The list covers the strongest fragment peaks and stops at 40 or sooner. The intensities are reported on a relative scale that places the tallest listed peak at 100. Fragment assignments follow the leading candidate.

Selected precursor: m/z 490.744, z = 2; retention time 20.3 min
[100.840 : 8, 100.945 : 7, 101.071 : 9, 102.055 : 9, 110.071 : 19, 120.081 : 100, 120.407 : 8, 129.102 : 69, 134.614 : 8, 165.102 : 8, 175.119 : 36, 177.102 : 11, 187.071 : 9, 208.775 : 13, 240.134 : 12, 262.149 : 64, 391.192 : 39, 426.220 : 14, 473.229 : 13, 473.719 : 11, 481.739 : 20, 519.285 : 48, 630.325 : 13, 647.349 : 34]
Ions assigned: 175.119 y1, 262.149 y2, 391.192 y3, 519.285 y4, 647.349 y5, 426.220 y7++, 187.071 b2, 630.325 y5-NH3, 102.055 a1, 481.739 precursor-H2O++, 101.071 immonium Q, 120.081 immonium F
ID: EGFQKESR
Match probability: 0.99
Modified residues: none
Cleavages seen: 7 of 7
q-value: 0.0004
From protein: Guanylate-binding protein 1 (GBP1, P32455)
Residues: 563-570
Species: Homo sapiens
Precursor neutral mass: 979.473 Da
Residues the ladder does not order: none

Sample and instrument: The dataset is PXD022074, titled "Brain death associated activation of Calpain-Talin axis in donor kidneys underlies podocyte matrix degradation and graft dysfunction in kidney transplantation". Species: Homo sapiens. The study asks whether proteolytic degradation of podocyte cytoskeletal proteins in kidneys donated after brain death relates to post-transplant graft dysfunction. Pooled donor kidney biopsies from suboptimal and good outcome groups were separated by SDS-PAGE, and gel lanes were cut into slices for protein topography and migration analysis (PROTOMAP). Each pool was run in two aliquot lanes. Conditions of this sample: run type: fraction series; material: kidney cortex biopsy, pooled; fraction: gel slice 11. Protease: trypsin. Analysis was carried out on Q Exactive HF.